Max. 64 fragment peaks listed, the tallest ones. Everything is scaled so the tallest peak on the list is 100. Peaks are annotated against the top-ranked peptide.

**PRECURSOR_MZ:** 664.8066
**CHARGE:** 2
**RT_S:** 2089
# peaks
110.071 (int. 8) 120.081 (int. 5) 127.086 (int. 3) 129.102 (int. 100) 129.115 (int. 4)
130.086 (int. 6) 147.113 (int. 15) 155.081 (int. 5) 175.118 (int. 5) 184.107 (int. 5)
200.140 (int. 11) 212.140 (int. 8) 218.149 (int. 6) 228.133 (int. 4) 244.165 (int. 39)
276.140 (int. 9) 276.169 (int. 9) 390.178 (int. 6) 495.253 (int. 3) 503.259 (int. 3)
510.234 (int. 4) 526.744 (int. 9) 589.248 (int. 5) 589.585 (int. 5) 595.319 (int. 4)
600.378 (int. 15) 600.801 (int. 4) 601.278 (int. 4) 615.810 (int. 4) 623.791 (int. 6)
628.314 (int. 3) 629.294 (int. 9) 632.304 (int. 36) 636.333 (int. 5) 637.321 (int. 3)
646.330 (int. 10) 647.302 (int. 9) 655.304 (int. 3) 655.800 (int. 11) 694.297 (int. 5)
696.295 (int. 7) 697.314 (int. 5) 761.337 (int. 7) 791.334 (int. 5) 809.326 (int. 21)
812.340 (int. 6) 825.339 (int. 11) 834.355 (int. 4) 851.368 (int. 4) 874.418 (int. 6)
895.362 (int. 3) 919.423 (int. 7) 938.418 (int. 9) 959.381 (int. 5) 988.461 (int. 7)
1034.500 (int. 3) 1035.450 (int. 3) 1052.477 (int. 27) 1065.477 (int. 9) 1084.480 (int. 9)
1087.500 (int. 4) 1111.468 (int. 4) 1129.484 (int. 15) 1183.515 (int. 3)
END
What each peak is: [(147.113, "y1 +K"), (218.149, "y2 +A"), (495.253, "y4 +YN"), (812.340, "y7 +SDD"), (959.381, "y8 +M(ox)"), (1129.484, "y10 +GL"), (629.294, "y11++ +K"), (200.140, "b2 +AK"), (834.355, "b8"), (1111.468, "b10 +YN"), (129.102, "y1-H2O"), (130.086, "y1-NH3"), (1065.477, "y10-CH4SO"), (655.800, "parent-H2O++")]
Likeliest peptide: AKGLM(ox)SDDYNAK (prob. 90%)
Mods: oxidation on M5
Precursor mass error: -6.9 ppm
Share of listed intensity explained: 35%
Backbone bonds with an ion: 7 of 11
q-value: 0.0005
Neutral mass: 1327.599 Da
Apparently also in the isolation window: M(ox)KNIEADTSM(ox)R [z=2] - y1 175.118, b2 276.140, b3 390.178, y4 510.234, b5 632.304, y6 696.295, y7 825.339, b8 919.423, y8 938.418

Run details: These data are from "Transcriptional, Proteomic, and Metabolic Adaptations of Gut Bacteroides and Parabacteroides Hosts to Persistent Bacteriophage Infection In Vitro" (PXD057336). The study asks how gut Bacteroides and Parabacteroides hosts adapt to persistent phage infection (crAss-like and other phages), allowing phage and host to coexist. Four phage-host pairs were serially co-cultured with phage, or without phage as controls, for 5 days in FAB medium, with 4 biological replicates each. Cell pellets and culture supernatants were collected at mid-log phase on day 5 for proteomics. enzyme=trypsin. Recorded with HCD fragmentation (instrument: Orbitrap Exploris 480).